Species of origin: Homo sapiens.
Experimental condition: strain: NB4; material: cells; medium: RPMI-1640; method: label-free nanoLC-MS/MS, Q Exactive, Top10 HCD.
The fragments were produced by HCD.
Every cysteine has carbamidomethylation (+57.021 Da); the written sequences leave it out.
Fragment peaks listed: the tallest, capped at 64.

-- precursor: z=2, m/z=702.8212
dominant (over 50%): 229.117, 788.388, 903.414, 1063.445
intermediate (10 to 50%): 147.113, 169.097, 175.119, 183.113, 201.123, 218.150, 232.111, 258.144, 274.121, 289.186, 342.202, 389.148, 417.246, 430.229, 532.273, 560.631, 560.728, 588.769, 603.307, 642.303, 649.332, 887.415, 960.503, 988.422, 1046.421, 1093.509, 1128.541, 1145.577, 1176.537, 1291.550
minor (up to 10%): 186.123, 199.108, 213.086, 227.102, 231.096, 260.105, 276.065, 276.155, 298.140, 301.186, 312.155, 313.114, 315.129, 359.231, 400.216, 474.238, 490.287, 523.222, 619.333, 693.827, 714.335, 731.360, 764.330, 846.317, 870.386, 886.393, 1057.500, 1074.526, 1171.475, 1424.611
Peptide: IDLCDGQADQAAK
Probability correct: 90%
Chemical formula: C56H93N17O23S
Mass error: -5.2 ppm
Cleavages seen: 12 of 12
Taxon: Homo sapiens
Residues the ladder does not order: none
What each peak is:
147.113  y1 +K
218.150  y2 +A
289.186  y3 +A
417.246  y4 +Q
532.273  y5 +D
603.307  y6 +A
731.360  y7 +Q
788.388  y8 +G
903.414  y9 +D
1063.445  y10 +C
1176.537  y11 +L
588.769  y11++
1291.550  y12 +D
229.117  b2 +ID
342.202  b3 +L
400.216  y4-NH3
714.335  y7-NH3
886.393  y9-NH3
1046.421  y10-NH3
523.222  y10-H2O++
201.123  a2
693.827  p-H2O++
274.121  LC internal
276.065  CD internal
315.129  QAD internal
389.148  DLC internal